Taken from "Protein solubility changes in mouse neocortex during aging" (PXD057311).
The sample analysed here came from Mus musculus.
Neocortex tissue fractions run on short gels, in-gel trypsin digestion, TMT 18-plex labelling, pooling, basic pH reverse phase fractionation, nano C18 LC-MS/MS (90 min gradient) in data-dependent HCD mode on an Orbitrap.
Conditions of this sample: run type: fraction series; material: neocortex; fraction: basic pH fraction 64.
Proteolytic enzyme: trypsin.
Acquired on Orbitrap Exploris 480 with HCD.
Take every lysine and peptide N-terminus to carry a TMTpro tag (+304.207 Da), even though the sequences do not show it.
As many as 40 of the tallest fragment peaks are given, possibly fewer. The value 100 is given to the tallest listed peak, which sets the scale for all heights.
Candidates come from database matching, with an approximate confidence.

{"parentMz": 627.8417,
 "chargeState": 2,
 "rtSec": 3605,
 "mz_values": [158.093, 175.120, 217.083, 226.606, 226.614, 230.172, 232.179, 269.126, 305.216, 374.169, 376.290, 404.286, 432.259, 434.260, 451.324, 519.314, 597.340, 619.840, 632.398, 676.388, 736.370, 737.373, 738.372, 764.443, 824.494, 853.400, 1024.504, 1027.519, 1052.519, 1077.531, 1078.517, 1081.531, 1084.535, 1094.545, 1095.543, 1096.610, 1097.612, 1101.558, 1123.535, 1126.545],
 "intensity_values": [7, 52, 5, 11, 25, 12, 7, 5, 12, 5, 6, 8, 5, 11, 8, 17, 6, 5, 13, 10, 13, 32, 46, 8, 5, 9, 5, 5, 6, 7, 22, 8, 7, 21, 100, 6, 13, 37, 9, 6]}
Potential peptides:
  VDLMTSER - very likely, 95%
Calculated monoisotopic mass: 1253.6610 Da | Matched intensity: 22% | Backbone bonds with an ion: 4 of 7 | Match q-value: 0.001 | Neutral mass: 1253.669 Da
Identified fragments:
158.093  y1-NH3
175.120  y1
305.216  intact tag
374.169  y3-NH3
376.290  a1
404.286  b1
519.314  b2
632.398  b3
736.370  y6